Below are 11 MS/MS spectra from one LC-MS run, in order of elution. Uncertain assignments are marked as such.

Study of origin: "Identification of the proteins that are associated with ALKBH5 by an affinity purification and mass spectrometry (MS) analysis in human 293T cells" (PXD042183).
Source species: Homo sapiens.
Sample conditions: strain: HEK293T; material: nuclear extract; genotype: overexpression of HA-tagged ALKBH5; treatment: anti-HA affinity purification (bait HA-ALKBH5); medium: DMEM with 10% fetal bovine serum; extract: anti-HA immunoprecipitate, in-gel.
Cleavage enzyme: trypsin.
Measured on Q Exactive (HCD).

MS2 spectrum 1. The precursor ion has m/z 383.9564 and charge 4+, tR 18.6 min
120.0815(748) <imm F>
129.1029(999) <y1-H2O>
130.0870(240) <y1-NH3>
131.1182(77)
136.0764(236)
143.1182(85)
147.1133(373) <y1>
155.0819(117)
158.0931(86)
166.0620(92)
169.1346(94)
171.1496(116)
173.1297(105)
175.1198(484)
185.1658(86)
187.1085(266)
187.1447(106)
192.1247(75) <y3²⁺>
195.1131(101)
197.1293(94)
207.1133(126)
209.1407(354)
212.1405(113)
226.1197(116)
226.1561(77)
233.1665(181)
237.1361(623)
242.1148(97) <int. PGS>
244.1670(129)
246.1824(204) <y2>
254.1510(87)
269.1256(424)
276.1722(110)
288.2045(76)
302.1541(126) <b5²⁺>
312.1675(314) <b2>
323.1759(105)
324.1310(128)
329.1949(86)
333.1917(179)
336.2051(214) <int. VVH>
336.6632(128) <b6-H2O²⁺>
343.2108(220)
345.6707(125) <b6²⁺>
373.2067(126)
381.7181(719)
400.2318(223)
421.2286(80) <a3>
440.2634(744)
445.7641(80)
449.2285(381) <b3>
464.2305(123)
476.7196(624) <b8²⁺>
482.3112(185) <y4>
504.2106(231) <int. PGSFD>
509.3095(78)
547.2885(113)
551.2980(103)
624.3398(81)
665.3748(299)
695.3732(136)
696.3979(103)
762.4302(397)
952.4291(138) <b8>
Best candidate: [+26.0157]-ERHPGSFDVVHVK
Conf.: likely

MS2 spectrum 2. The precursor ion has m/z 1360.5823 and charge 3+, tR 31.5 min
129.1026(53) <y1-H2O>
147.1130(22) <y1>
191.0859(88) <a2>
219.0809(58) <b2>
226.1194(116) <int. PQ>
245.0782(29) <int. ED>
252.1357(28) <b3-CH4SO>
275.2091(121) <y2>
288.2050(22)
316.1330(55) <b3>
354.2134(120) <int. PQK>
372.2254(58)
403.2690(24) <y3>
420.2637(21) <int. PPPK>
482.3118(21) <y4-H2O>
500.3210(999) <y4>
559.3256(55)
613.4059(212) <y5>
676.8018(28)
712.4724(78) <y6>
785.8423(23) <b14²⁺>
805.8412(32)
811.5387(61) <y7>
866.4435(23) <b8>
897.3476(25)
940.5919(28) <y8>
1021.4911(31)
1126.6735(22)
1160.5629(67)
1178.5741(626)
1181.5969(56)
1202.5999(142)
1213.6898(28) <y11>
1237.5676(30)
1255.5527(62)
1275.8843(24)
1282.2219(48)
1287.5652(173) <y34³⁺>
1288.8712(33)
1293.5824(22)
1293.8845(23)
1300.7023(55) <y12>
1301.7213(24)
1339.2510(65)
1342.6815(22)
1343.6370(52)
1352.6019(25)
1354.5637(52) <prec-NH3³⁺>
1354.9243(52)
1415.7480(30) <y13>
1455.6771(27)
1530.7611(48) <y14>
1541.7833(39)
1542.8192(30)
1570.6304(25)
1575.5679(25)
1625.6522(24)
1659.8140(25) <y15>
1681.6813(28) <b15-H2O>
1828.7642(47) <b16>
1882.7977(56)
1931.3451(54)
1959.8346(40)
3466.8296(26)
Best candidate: M[+15.9949]APPPKEVEEDSEDEEMSEDEEDDSSGEEVVIPQKK picked at isotope +1
Conf.: confident
Protein match: Nucleolin (NCL, P19338)
Organism: Homo sapiens
Stretches of unproven order: M1-A2, P4-V8, E9-D14, M17-E21, S26-E28

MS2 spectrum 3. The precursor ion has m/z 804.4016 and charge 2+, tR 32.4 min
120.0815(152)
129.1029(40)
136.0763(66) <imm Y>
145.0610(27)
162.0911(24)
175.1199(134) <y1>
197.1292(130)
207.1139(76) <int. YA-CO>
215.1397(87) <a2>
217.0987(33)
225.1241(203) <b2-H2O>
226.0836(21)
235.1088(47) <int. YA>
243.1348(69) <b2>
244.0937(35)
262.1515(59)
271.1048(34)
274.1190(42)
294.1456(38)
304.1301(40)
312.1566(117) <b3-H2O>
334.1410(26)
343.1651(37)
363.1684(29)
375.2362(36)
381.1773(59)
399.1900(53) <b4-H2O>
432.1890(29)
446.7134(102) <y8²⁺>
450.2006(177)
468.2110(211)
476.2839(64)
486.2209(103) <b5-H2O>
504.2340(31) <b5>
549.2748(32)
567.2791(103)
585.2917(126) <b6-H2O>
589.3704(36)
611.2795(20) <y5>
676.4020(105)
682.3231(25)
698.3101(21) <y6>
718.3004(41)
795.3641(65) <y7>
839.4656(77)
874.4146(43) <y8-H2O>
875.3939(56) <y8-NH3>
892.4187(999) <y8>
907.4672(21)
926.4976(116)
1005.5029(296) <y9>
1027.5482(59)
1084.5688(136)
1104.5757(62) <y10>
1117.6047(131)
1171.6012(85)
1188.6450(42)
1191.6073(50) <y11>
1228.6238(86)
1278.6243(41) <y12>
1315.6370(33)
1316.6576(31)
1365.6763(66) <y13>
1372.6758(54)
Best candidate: [+42.0106]-SLSSSVLPPSYASDR
Conf.: probable
Protein match: RNA demethylase ALKBH5 (ALKBH5, Q6P6C2)
Organism: Homo sapiens
Stretches of unproven order: S1-L2, Y11-D14

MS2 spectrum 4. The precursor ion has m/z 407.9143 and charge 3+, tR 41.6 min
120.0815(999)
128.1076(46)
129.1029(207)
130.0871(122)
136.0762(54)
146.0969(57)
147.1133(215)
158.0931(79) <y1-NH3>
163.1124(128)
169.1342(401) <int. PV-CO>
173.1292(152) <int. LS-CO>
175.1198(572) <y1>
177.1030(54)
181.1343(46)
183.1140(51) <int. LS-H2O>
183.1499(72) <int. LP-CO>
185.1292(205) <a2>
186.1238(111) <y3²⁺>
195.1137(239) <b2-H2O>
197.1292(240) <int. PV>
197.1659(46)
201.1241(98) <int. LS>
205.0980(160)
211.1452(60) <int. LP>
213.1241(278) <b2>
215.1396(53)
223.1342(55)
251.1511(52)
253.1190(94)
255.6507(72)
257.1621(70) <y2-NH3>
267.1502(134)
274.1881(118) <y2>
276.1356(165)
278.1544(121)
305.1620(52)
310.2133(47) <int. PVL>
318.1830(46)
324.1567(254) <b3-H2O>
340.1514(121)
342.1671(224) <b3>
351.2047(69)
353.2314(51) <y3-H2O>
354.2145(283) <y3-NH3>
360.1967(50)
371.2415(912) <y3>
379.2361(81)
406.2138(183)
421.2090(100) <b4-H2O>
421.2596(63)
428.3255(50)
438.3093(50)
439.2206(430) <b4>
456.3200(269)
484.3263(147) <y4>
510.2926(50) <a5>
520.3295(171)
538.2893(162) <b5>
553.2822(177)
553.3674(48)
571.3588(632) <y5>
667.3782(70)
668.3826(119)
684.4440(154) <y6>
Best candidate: [+26.0157]-VSEPVLSLPVR
Conf.: probable
Protein match: RNA demethylase ALKBH5 (ALKBH5, Q6P6C2)
Organism: Homo sapiens
Stretches of unproven order: V1-S2

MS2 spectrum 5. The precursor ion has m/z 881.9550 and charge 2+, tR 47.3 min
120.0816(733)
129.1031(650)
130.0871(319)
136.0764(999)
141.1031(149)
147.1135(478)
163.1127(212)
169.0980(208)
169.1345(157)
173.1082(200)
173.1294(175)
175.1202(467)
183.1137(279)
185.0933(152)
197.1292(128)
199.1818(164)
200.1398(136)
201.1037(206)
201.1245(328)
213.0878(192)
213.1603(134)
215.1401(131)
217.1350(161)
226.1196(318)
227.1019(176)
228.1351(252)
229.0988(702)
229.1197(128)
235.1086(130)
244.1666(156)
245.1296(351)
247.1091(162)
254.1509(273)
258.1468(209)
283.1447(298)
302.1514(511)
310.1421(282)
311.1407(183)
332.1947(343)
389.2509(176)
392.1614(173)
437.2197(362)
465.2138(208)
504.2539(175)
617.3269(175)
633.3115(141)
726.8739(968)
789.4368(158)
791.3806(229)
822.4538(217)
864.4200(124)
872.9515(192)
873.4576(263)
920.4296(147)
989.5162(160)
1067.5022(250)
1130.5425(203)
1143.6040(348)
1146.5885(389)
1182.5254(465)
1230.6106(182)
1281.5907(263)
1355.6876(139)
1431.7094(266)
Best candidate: no confident match

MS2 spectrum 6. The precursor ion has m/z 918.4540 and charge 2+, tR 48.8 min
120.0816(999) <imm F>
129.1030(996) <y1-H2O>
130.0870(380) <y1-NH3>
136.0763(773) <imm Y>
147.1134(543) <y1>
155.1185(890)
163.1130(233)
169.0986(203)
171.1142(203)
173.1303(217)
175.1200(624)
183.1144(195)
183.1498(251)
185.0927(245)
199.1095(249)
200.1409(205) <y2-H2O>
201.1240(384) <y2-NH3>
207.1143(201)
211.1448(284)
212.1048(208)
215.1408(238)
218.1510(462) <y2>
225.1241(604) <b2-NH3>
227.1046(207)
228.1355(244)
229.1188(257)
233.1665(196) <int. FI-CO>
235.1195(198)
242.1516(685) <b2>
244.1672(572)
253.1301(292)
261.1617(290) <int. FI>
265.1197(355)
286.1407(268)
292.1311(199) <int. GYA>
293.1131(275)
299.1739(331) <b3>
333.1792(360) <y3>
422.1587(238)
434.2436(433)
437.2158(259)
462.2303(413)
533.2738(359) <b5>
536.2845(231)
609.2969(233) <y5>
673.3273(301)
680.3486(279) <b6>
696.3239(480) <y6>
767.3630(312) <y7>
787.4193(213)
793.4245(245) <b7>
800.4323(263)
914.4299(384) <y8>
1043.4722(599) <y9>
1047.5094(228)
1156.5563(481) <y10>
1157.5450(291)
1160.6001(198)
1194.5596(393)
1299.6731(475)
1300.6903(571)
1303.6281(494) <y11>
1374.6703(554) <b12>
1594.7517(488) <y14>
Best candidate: [+26.0157]-SKGYAFIEFASFEDAK
Conf.: probable
Protein match: Nucleolin (NCL, P19338)
Organism: Homo sapiens
Stretches of unproven order: S1-K2, Y4-A5

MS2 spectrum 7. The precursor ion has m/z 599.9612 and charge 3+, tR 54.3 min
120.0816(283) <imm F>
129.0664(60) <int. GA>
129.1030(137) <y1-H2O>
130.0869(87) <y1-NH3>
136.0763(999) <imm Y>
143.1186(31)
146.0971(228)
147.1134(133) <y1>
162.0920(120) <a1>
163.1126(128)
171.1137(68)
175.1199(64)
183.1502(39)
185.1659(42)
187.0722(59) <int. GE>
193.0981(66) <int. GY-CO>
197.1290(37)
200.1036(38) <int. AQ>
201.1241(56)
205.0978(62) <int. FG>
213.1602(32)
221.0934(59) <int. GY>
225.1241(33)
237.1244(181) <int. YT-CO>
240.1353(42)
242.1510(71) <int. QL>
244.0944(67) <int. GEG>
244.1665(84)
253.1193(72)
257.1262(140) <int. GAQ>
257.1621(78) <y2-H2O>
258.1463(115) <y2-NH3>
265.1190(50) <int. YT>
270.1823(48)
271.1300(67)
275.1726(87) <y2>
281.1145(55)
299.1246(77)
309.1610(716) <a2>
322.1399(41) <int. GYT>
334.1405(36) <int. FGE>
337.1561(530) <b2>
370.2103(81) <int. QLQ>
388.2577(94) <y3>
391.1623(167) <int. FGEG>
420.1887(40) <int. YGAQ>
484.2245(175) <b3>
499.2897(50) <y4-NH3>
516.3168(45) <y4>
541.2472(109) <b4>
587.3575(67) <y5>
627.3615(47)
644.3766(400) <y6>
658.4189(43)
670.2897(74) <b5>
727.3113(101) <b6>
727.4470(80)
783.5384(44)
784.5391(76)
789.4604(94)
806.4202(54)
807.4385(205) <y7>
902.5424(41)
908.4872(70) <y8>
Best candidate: [+26.0157]-YFFGEGYTYGAQLQK
Conf.: probable
Protein match: RNA demethylase ALKBH5 (ALKBH5, Q6P6C2)
Organism: Homo sapiens
Stretches of unproven order: Y1-F2

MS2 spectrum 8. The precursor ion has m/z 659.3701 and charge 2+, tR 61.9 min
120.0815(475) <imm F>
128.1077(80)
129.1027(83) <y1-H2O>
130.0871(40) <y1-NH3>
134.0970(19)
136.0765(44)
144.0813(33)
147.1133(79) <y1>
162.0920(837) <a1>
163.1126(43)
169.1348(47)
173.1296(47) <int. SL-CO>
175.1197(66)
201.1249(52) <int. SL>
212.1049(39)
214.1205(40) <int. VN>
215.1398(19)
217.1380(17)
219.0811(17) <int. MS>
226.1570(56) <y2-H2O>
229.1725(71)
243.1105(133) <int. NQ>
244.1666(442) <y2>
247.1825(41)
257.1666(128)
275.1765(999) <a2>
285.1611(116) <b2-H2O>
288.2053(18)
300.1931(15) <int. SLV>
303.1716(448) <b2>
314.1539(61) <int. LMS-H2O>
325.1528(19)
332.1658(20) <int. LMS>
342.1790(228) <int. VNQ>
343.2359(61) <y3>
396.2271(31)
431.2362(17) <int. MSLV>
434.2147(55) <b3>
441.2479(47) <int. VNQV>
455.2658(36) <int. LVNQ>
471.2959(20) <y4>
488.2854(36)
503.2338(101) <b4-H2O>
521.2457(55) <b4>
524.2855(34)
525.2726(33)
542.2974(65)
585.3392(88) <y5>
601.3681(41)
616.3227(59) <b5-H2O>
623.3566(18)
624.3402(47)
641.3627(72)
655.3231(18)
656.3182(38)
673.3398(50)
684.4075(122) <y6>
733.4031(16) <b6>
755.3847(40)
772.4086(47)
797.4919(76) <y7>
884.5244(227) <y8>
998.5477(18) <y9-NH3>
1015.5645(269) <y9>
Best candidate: [+42.0106]-FLMSLVNQVPK
Conf.: probable
Protein match: Eukaryotic translation initiation factor 3 subunit F (EIF3F, O00303)
Organism: Homo sapiens
Stretches of unproven order: F1-L2

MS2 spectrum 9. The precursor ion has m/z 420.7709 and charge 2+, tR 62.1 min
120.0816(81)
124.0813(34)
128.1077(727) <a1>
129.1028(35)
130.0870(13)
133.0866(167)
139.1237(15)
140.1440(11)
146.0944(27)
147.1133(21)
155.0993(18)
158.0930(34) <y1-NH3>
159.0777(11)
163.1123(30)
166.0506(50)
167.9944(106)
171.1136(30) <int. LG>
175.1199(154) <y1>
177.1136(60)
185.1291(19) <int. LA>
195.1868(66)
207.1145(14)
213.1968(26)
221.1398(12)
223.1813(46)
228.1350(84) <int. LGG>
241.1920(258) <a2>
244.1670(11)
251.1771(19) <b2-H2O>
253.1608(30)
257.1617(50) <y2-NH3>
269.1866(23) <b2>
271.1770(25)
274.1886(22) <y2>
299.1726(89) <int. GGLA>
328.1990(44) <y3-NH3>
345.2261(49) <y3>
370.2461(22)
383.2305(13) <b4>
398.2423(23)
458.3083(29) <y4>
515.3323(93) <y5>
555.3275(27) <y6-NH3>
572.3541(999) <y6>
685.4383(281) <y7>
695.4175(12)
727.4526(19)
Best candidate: [+42.0106]-LLGGLAVR
Conf.: probable
Protein match: Small ribosomal subunit protein uS3 (RPS3, P23396)
Organism: Homo sapiens
Stretches of unproven order: none

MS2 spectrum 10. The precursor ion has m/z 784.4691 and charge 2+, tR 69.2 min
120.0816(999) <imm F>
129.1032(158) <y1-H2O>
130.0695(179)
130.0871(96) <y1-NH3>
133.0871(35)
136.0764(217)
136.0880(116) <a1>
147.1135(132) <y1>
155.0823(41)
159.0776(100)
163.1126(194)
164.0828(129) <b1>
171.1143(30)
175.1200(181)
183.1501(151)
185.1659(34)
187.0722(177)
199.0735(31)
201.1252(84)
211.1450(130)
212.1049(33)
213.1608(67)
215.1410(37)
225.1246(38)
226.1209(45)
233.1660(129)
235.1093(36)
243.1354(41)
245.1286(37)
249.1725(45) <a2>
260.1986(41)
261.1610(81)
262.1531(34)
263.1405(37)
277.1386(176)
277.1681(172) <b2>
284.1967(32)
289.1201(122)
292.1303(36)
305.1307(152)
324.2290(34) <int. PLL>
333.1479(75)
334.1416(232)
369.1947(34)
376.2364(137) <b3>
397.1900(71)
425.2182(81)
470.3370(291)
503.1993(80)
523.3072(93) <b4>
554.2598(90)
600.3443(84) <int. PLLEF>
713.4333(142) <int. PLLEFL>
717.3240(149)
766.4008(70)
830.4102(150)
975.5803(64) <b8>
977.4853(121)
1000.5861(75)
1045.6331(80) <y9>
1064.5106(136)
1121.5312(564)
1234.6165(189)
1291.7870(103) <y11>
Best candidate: [+26.0157]-HLVFPLLEFLSVK
Conf.: probable
Protein match: Eukaryotic translation initiation factor 3 subunit E (EIF3E, P60228)
Organism: Homo sapiens
Stretches of unproven order: P5-E8, F9-V12

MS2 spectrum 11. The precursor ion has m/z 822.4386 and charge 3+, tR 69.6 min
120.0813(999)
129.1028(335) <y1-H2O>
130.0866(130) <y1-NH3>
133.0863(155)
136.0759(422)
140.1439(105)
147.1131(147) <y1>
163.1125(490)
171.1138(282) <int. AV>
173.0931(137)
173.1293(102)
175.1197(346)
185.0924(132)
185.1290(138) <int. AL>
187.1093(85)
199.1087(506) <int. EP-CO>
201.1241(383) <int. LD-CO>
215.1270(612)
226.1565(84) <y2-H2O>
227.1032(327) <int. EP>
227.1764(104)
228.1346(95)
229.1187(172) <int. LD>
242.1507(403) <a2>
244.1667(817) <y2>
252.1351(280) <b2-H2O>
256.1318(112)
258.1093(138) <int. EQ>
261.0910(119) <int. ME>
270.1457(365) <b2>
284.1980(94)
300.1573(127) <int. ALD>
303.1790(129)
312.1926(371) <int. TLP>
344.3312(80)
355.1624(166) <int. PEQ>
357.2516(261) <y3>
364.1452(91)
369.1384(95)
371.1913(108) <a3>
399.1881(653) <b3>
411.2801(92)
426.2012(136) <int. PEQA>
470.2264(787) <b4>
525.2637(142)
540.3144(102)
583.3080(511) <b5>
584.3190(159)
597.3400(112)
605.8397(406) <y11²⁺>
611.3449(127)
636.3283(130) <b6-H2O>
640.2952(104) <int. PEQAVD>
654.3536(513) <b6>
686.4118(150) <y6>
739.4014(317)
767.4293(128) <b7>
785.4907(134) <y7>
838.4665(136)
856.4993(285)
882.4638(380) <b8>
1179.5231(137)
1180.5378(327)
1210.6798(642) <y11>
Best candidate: [+42.0106]-NLEALALDLMEPEQAVDLTLPK
Conf.: probable
Protein match: X-ray repair cross-complementing protein 6 (XRCC6, P12956)
Organism: Homo sapiens
Stretches of unproven order: N1-L2, L9-E11, P12-A15, D17-T19